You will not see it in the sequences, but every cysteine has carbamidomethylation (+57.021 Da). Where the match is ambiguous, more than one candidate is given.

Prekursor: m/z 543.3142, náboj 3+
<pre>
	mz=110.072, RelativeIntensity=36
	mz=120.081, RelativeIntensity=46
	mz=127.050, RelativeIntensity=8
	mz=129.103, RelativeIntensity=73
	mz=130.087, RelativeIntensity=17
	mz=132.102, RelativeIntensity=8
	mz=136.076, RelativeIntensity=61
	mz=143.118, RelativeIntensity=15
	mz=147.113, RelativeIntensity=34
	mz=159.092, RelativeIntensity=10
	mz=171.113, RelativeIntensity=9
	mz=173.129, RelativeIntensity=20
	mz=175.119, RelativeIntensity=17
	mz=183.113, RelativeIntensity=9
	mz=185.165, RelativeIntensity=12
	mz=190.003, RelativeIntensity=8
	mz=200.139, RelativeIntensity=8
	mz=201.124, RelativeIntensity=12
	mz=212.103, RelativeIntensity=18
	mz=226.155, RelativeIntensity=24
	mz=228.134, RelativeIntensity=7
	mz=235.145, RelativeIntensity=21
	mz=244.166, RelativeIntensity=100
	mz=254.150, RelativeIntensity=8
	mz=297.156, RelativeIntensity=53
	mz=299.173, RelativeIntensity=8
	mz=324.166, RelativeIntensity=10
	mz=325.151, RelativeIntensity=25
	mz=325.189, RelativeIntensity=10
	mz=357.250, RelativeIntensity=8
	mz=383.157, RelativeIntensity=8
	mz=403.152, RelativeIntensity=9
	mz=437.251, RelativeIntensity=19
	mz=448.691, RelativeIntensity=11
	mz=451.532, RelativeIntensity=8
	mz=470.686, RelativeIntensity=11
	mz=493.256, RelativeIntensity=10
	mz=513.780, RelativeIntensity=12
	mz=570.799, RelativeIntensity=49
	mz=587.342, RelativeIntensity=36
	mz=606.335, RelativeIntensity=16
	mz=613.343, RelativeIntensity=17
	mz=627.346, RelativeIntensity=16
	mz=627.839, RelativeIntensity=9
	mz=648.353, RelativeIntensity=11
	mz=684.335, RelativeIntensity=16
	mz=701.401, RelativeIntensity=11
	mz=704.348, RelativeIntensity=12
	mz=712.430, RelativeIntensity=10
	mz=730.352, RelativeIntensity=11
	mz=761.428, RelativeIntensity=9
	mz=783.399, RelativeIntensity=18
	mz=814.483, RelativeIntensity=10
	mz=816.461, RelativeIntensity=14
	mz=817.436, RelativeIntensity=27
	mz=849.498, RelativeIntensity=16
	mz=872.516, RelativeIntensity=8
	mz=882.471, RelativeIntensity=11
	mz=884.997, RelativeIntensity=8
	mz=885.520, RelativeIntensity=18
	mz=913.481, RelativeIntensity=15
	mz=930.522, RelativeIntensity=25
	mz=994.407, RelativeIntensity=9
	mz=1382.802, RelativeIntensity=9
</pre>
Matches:
  QGGVLPNIHQNLLPK	highly likely
Mods: none | Elemental formula: C73H122N22O20 | Monoisotopic mass: 1626.9206 Da | Explained intensity: 46% | Backbone bonds with an ion: 6 of 14 | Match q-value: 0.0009 | Measured neutral mass: 1626.921 Da | Termini: one end was not made by the enzyme | Residues whose order the peaks leave open: Q1-L5, P6-I8, Q10-L12
Interpreted peaks: 244.17 y2+, 129.10 y1-H2O+, 570.80 b11-H2O++, 587.34 y10++, 110.07 imm(H), 147.11 y1+, 325.15 b4-NH3+, 226.16 y2-H2O+, 437.25 b5-H2O+, 130.09 y1-NH3+, 849.50 y7+, 627.35 b12-H2O++, 704.35 int(PNIHQN), 513.78 b10-H2O++, 648.35 b7-H2O+, 712.43 y6+, 325.19 int(LPN), 324.17 b4-H2O+, 493.26 int(NIHQ), 627.84 b12-NH3++, 761.43 b8-H2O+, 357.25 y3+

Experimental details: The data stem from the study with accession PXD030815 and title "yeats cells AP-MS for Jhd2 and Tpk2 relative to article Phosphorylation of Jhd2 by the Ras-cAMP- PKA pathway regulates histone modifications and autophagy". Source species: Saccharomyces cerevisiae. The sample: material: affinity-purified protein complexes from cell lysate; medium: YPD rich medium; time: grown to OD600 1.0; extract: anti-FLAG or IgG bead affinity purification, on-bead trypsin digest. The peptides come from proteins digested with trypsin. MS2 spectra: HCD, acquired on Q Exactive HF.